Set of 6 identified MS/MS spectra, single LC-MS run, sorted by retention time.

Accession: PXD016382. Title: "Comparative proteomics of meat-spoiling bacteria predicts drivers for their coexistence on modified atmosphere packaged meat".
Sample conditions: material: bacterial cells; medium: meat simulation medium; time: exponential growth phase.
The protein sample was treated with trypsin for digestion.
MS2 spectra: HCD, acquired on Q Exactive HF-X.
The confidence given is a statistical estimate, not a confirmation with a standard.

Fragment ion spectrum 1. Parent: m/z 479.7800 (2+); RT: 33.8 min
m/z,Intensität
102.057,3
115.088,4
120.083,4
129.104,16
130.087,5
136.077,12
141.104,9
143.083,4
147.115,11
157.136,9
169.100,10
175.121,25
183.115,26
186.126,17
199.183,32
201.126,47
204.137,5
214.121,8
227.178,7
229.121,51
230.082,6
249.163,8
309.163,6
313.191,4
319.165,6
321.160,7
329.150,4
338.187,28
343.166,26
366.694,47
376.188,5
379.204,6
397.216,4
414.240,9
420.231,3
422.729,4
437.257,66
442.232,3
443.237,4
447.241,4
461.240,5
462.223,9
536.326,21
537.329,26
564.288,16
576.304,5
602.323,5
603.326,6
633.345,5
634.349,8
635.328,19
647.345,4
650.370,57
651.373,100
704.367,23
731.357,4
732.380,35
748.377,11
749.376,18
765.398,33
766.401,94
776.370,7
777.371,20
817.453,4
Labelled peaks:
- y1, 147.115
- y6, 564.288
- y7, 635.328
- y8, 732.380
- y8^2, 366.694
- b2, 227.178
- y1-H2O, 129.104
- y1-NH3, 130.087
- y2-NH3, 201.126
- y7-H2O^2, 309.163
- a2, 199.183
Suggested sequence: IIPAGTGMAK [good]
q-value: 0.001

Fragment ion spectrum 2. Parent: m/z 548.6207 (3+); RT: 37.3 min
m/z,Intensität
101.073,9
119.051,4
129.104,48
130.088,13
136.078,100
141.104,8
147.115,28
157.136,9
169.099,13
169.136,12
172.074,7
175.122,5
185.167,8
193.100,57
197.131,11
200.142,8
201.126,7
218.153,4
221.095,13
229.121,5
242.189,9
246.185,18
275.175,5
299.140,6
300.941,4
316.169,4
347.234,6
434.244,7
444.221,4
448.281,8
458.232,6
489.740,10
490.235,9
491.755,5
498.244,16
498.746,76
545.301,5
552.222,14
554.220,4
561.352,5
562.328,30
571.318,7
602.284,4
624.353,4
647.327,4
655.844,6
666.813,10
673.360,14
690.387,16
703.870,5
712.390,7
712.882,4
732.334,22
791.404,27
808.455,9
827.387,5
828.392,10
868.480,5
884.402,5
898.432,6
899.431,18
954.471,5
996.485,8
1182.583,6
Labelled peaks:
- y1, 147.115
- y2, 246.185
- y3, 347.234
- y4, 448.281
- y5, 562.328
- y6, 690.387
- y10, 1182.583
- y11^2, 655.844
- y12^2, 712.390
- b2, 221.095
- b5, 561.352
- b7, 791.404
- b8, 954.471
- y1-H2O, 129.104
- y1-NH3, 130.088
- y5-NH3, 545.301
- y6-NH3, 673.360
- y11-NH3^2, 647.327
- y12-NH3^2, 703.870
- b3-H2O, 316.169
- a2, 193.100
- internal TV, 201.126
- internal IK, 242.189
- internal KVDD, 458.232
- immonium Q, 101.073
- immonium Y, 136.078
Suggested sequence: GYIKVDDYQNTTVK [firm]
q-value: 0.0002
Protein: Glutathione reductase (gorA, A0AAW8R582)

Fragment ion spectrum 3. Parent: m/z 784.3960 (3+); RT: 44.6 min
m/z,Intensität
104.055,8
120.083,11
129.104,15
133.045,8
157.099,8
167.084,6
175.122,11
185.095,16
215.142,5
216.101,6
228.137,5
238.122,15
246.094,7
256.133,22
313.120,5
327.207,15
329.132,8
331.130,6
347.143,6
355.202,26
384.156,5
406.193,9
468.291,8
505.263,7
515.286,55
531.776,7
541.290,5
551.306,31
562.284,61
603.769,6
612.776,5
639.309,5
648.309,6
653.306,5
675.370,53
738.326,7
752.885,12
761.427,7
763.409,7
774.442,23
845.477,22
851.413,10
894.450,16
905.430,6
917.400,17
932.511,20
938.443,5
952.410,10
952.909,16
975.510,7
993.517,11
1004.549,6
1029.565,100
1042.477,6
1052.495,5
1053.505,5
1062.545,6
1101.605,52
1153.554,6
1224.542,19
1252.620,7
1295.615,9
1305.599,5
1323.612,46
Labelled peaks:
- y1, 175.122
- y3, 406.193
- y4, 505.263
- y5, 562.284
- y6, 675.370
- y7, 774.442
- y8, 845.477
- y9, 932.511
- y10, 1029.565
- y10^2, 515.286
- y20^2, 975.510
- b3, 216.101
- b4, 331.130
- b9, 738.326
- b10, 851.413
- b11, 938.443
- b12, 1052.495
- b4-H2O, 313.120
- b5-H2O, 384.156
- b14-NH3^2, 603.769
- b15-NH3, 1305.599
- b15-NH3^2, 653.306
- internal GV-CO, 129.104
- internal GV, 157.099
- internal PS-H2O, 167.084
- internal PS, 185.095
- internal PSA-H2O, 238.122
- internal PSA, 256.133
- internal VPSA, 355.202
- internal PSAVI, 468.291
- immonium C(cam), 133.045
- b12+i, 1053.505
Suggested sequence: GGTDAGAAHISNNGVPSAVIGVC[Carbamidomethyl]AR [good]
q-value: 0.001

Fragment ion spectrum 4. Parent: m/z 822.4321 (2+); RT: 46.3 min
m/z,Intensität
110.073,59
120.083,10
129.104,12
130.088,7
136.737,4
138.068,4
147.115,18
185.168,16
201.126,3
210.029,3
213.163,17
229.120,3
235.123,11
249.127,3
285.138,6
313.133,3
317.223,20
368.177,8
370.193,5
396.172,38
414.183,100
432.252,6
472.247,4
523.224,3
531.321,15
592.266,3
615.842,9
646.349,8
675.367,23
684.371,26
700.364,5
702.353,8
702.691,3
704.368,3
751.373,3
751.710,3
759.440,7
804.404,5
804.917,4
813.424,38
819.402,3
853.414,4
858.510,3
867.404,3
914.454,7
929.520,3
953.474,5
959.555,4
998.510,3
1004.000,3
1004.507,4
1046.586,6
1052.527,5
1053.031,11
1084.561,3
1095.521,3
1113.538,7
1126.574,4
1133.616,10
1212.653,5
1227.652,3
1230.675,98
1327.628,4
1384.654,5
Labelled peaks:
- y1, 147.115
- y3, 317.223
- y4, 432.252
- y5, 531.321
- y6, 646.349
- y7, 759.440
- y8, 858.510
- y9, 959.555
- y10, 1046.586
- y11, 1133.616
- y12, 1230.675
- y12^2, 615.842
- y13^2, 684.371
- b3, 414.183
- b9, 998.510
- b10, 1113.538
- b12, 1327.628
- b13, 1384.654
- y1-H2O, 129.104
- y1-NH3, 130.088
- y13-H2O^2, 675.367
- b3-H2O, 396.172
- b8-H2O, 867.404
- b10-H2O, 1095.521
- a2, 249.127
- p-H2O^2, 813.424
- internal VI-CO, 185.168
- internal TV, 201.126
- internal VI, 213.163
- internal ID, 229.120
- internal HP, 235.123
- internal FH, 285.138
- internal PSSTV, 472.247
- immonium H, 110.073
- immonium F, 120.083
Suggested sequence: EFHPSSTVIDVDGIK [firm]
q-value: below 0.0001
Protein: 3-deoxy-7-phosphoheptulonate synthase (aroF, A0AAW8R6B0)

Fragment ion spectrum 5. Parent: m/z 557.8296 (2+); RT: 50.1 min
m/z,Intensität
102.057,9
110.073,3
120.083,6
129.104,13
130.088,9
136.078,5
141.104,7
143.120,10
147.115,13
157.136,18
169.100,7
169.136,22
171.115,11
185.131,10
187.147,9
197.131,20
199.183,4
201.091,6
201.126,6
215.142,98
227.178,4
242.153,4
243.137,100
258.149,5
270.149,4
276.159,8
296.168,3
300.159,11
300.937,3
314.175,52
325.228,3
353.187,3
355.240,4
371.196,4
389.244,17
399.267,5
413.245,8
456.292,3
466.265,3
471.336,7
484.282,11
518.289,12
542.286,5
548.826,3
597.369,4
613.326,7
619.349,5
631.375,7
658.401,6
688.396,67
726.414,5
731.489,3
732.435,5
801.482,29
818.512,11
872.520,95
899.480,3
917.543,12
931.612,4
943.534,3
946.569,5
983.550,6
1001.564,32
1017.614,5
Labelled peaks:
- y1, 147.115
- y2, 276.159
- y3, 389.244
- y4, 518.289
- y5, 631.375
- y6, 688.396
- y7, 801.482
- y8, 872.520
- y9, 1001.564
- b2, 243.137
- b3, 314.175
- b5, 484.282
- b6, 597.369
- b7, 726.414
- y1-H2O, 129.104
- y1-NH3, 130.088
- y2-H2O, 258.149
- y9-H2O, 983.550
- b3-H2O, 296.168
- a2, 215.142
- p-H2O^2, 548.826
- internal IG-CO, 143.120
- internal AI-CO, 157.136
- internal IG, 171.115
- internal AI, 185.131
- internal EA, 201.091
- internal AIG, 242.153
- internal GLE, 300.159
- internal AIGL, 355.240
- internal EAIG, 371.196
- internal IGLE, 413.245
- immonium E, 102.057
Suggested sequence: IEAIGLELEK [firm]
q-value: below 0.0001
Protein: Dihydroorotase (pyrC, A0AAW8RA82)

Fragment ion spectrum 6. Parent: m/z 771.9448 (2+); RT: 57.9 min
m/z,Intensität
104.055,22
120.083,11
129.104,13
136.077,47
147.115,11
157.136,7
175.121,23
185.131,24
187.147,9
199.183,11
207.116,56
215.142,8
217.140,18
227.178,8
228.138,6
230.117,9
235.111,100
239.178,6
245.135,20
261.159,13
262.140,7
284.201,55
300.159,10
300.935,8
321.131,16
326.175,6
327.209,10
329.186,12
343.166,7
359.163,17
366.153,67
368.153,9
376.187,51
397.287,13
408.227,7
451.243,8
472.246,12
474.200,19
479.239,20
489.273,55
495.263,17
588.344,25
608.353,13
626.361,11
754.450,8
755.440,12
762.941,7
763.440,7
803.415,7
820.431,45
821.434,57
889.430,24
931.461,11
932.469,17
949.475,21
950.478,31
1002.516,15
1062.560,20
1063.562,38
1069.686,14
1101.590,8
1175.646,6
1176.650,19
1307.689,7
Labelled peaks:
- y1, 175.121
- y9, 1069.686
- b3, 359.163
- b4, 474.200
- p-H2O^2, 762.941
- p-H2O^2+i, 763.440
Suggested sequence: SRDDLQQVISLLR [good]
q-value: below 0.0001